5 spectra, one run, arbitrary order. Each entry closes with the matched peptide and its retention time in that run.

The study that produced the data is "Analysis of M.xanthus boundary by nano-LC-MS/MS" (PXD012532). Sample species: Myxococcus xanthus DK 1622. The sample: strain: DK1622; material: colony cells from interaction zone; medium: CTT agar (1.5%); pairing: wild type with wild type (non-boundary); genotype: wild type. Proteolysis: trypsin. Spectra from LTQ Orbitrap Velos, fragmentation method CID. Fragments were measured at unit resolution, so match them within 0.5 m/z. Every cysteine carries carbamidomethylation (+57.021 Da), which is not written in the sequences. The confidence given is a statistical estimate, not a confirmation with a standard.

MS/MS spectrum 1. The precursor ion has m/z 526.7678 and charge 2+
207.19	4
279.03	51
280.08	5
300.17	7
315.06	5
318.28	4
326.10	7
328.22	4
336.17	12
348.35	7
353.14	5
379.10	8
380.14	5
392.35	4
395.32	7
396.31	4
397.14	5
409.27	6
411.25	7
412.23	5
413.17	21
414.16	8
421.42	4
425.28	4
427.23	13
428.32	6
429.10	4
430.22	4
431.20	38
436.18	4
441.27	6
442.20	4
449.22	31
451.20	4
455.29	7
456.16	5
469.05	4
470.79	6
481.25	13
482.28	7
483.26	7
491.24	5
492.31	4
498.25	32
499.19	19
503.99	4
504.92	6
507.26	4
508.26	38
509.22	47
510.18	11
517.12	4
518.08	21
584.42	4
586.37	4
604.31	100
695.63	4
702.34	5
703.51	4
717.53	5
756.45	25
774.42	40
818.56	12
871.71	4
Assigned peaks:
m/z 279.03: y2 +PY
m/z 392.35: y3 +L
m/z 507.26: y4 +D
m/z 604.31: y5 +P
m/z 818.56: y7 +TL
m/z 336.17: b3 +SFT
m/z 449.22: b4 +L
m/z 774.42: b7 +PDL
m/z 586.37: y5-H2O
m/z 431.20: b4-H2O
m/z 756.45: b7-H2O
m/z 207.19: a2
m/z 518.08: p-H2O^2+
Best hit: SFTLPDLPY
How sure: very strong
Retention time: 94.8 min

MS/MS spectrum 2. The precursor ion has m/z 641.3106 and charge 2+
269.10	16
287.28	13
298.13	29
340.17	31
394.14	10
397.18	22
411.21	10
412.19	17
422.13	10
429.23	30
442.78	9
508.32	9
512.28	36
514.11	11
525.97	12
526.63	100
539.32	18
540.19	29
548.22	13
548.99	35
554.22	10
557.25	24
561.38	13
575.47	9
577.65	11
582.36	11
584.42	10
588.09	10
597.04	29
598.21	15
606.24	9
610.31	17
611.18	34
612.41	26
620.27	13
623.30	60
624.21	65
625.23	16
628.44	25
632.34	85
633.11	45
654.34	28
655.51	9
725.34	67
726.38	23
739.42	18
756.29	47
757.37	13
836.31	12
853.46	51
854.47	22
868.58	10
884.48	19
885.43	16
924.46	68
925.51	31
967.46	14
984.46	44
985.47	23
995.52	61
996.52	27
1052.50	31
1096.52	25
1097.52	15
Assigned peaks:
m/z 298.13: y3 +HAA
m/z 397.18: y4 +V
m/z 654.34: y6 +QE
m/z 725.34: y7 +A
m/z 853.46: y8 +Q
m/z 924.46: y9 +A
m/z 995.52: y10 +A
m/z 1096.52: y11 +T
m/z 548.99: y11^2+
m/z 584.42: y12^2+ +A
m/z 287.28: b3 +NAT
m/z 429.23: b5 +AA
m/z 557.25: b6 +Q
m/z 628.44: b7 +A
m/z 756.29: b8 +Q
m/z 984.46: b10 +EV
m/z 508.32: y5-H2O
m/z 269.10: b3-H2O
m/z 340.17: b4-H2O
m/z 411.21: b5-H2O
m/z 412.19: b5-NH3
m/z 539.32: b6-H2O
m/z 610.31: b7-H2O
m/z 739.42: b8-NH3
m/z 967.46: b10-NH3
m/z 632.34: p-H2O^2+
m/z 655.51: y6 13C
m/z 726.38: y7 13C
m/z 757.37: b8 13C
m/z 854.47: y8 13C
m/z 925.51: y9 13C
m/z 985.47: b10 13C
m/z 996.52: y10 13C
m/z 1097.52: y11 13C
Best hit: NATAAQAQEVHAA
How sure: very strong
Retention time: 35.7 min

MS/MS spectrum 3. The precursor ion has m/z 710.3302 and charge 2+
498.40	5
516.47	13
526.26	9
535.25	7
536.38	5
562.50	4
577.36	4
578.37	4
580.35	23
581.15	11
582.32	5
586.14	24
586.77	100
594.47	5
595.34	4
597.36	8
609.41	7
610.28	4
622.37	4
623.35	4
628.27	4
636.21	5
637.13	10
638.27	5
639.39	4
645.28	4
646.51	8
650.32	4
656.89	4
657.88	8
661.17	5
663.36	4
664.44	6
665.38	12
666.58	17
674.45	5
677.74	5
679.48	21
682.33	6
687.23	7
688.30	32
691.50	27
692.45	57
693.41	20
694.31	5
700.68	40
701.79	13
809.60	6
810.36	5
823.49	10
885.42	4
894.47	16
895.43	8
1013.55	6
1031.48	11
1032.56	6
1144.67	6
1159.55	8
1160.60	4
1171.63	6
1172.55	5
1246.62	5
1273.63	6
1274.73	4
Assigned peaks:
m/z 535.25: y4
m/z 663.36: y5 +Q
m/z 823.49: y6 +C
m/z 894.47: y7 +A
m/z 1031.48: y8 +H
m/z 516.47: y8^2+
m/z 1159.55: y10 +GA
m/z 526.26: b5
m/z 597.36: b6 +A
m/z 885.42: b8 +CQ
m/z 1144.67: b10 +QM
m/z 1273.63: b11 +E
m/z 645.28: y5-H2O
m/z 580.35: y10^2+ or b6-NH3
m/z 895.43: y7 13C
m/z 1032.56: y8 13C
m/z 1160.60: y10 13C
m/z 1274.73: b11 13C
Best hit: FIGAHACQQMEK
How sure: very strong
Retention time: 44.7 min

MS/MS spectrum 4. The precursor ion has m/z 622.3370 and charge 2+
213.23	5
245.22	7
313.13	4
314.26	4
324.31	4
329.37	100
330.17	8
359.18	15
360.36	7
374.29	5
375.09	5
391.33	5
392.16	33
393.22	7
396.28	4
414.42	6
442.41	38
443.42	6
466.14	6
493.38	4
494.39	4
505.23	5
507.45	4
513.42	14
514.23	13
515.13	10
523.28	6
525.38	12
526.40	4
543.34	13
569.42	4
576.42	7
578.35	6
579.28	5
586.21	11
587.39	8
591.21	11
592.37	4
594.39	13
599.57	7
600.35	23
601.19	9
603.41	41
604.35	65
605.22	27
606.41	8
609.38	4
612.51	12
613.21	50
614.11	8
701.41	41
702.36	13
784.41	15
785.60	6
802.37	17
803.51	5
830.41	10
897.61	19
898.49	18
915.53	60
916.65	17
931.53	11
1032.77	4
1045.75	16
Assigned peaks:
m/z 329.37: y3 +PGR
m/z 442.41: y4 +L
m/z 513.42: y5 +A
m/z 600.35: y6 +S
m/z 701.41: y7 +T
m/z 830.41: y8 +E
m/z 931.53: y9 +T
m/z 1045.75: y10 +N
m/z 523.28: y10^2+
m/z 313.13: b3 +VVN
m/z 414.42: b4 +T
m/z 543.34: b5 +E
m/z 802.37: b8 +TSA
m/z 915.53: b9 +L
m/z 396.28: b4-H2O
m/z 525.38: b5-H2O
m/z 784.41: b8-H2O
m/z 897.61: b9-H2O
m/z 613.21: p-H2O^2+
m/z 443.42: y4 13C
m/z 601.19: y6 13C
m/z 702.36: y7 13C
m/z 785.60: b8-H2O 13C
m/z 803.51: b8 13C
m/z 916.65: b9 13C
Best hit: VVNTETSALPGR
How sure: very strong
Retention time: 44.8 min

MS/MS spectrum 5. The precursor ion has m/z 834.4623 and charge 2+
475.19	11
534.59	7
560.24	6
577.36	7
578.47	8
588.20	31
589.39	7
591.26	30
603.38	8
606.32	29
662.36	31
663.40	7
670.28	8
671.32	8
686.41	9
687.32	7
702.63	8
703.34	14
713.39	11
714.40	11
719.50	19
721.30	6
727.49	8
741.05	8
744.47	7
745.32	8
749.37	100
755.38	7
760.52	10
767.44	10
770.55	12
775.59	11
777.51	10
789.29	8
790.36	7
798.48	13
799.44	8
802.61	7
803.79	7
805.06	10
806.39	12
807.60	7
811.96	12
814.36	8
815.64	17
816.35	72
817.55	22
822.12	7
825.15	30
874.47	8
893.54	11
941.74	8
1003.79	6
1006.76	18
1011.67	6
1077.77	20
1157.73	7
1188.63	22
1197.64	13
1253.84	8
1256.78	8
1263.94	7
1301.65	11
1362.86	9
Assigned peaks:
m/z 591.26: y5
m/z 662.36: y6 +A
m/z 775.59: y7 +L
m/z 874.47: y8 +V
m/z 1188.63: y11 +GQE
m/z 1301.65: y12 +L
m/z 749.37: y14^2+ +PV
m/z 893.54: b9
m/z 1006.76: b10 +L
m/z 1077.77: b11 +A
m/z 1263.94: b13 +GE
m/z 1362.86: b14 +V
m/z 777.51: b8-NH3
m/z 825.15: p-H2O^2+
m/z 663.40: y6 13C
Best hit: AVPVLGQEVLAGEVMR
How sure: very strong
Retention time: 85.3 min